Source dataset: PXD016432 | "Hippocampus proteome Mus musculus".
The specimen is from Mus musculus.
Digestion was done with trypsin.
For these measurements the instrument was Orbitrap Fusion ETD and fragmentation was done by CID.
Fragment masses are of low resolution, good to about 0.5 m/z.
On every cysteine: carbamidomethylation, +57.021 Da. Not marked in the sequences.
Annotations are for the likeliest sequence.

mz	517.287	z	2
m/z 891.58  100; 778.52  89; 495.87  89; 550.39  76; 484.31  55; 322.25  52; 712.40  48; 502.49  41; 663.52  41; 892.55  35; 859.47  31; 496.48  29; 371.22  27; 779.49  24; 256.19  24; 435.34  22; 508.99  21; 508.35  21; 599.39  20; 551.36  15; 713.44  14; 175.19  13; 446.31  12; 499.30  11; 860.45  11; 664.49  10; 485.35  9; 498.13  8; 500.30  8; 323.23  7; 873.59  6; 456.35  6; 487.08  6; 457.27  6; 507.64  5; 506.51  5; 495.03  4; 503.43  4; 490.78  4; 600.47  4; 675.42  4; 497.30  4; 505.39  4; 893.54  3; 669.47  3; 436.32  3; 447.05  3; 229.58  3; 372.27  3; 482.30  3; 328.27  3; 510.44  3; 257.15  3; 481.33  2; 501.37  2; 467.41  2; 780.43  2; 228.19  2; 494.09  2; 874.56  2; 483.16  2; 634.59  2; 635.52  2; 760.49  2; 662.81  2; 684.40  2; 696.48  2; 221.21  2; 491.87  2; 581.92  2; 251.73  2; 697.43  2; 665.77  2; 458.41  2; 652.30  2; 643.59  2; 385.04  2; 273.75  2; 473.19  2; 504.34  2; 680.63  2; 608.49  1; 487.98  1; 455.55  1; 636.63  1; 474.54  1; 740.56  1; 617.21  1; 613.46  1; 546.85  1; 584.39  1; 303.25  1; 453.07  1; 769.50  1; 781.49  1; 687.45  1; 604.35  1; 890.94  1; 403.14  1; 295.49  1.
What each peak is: y1 (175.19), y2 (322.25), y3 (435.34), y4 (550.39), y5 (663.52), y6 (778.52), y7 (891.58), y7^2 (446.31), b2 (256.19), b3 (371.22), b4 (484.31), b5 (599.39), b6 (712.40), b7 (859.47), y7-H2O (873.59), a2 (228.19), a4 (456.35), precursor-H2O^2 (508.35), b3 iso1 (372.27), y3 iso1 (436.32), b4 iso1 (485.35), y4 iso1 (551.36), b5 iso1 (600.47), y5 iso1 (664.49), b6 iso1 (713.44), y6 iso1 (779.49), b7 iso1 (860.45), y7 iso1 (892.55)
Call: (carb)-VLDLDLFR
Match probability: 0.90
Mods: carbamylation on the N-terminus
Theoretical neutral mass: 1032.5604 Da
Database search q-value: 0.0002
Source protein: Serine--tRNA ligase, cytoplasmic (Sars1, P26638)
Observed mass: 1032.559 Da